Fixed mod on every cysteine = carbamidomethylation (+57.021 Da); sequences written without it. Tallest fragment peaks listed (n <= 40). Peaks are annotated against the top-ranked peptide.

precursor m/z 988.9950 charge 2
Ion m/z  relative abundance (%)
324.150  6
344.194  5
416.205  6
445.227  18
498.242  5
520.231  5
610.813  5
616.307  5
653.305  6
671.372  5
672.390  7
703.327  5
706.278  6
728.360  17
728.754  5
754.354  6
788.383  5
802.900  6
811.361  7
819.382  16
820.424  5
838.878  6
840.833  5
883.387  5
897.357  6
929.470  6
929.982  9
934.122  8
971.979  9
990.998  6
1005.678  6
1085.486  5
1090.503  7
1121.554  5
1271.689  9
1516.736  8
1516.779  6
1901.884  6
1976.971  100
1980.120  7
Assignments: [(445.23, "b4+"), (498.24, "b9-H2O++"), (653.31, "b11++"), (672.39, "y6+"), (728.36, "b6+"), (929.47, "b16++"), (1976.97, "precursor+")]
Candidate: HHGIPWPSTEYPITQLT
Estimated confidence: good
Bonds covered: 4 of 16
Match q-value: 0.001
Source protein: FAD-dependent oxidoreductase domain-containing protein 2 (Foxred2, Q3USW5)
Location: 407-423
Taxon: Mus musculus
Observed mass: 1975.975 Da
Order taken from the database: H1-I4, P5-W6, P7-Y11, P12-L16

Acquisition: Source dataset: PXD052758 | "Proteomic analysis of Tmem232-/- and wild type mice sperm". Sample species: Mus musculus. Conditions of this sample: material: sperm from caudal epididymis; time: 8 weeks old; multiplexed genotypes: Tmem232 knockout and wild type. The proteins were cleaved with trypsin. What were the spectra measured on? timsTOF Pro. The peak lists were processed by MaxQuant, which moves fragments of known charge to their 1+ m/z.